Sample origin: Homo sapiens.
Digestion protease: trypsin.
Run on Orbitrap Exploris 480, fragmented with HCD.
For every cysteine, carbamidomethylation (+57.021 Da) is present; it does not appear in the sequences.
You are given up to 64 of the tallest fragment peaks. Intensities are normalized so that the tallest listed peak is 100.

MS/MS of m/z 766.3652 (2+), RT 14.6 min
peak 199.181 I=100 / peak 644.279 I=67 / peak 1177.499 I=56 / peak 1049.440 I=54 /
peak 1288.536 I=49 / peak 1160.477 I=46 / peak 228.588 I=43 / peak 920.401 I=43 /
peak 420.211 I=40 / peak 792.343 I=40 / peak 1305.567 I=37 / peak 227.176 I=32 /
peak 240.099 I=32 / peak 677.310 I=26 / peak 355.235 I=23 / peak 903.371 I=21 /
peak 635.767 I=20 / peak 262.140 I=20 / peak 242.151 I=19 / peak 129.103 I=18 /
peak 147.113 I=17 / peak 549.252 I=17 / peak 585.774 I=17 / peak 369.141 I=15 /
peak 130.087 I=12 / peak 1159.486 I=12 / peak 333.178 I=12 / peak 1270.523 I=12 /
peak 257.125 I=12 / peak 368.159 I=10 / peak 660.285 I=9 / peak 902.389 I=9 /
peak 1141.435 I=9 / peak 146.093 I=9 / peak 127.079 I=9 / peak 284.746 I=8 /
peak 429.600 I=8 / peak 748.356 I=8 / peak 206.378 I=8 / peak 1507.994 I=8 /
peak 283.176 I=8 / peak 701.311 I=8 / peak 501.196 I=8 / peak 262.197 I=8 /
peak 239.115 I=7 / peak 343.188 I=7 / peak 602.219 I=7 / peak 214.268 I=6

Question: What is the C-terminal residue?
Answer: Lysine, i.e. K.

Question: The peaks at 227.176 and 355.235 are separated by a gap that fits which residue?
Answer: The step is 128.059; glutamine (Q) has residue mass 128.059 and matches it.

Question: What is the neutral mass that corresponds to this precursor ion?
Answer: Evaluating 2 × (m/z − 1.00728) gives 1530.716 Da.

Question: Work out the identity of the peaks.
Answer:
147.11  y_1+
262.14  y_2+
333.18  y_3+
420.21  y_4+
549.25  y_5+
677.31  y_6+
792.34  y_7+
920.40  y_8+
1049.44  y_9+
1177.50  y_10+
1305.57  y_11+
227.18  b_2+
355.24  b_3+
129.10  y_1-H2O+
130.09  y_1-NH3+
660.29  y_6-NH3+
902.39  y_8-H2O+
903.37  y_8-NH3+
1159.49  y_10-H2O+
1160.48  y_10-NH3+
1288.54  y_11-NH3+
644.28  y_11-H2O++
701.31  y_12-NH3++
199.18  a_2+
242.15  int IQ
257.13  int QQ
501.20  int QEQD

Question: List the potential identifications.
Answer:
1. IIQQEQDQESADK [0.99]

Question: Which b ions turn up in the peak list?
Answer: b2 and b3.

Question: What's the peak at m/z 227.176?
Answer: m/z 227.176 is identified as b_2+, representing the first 2 residues (II), charge 1+.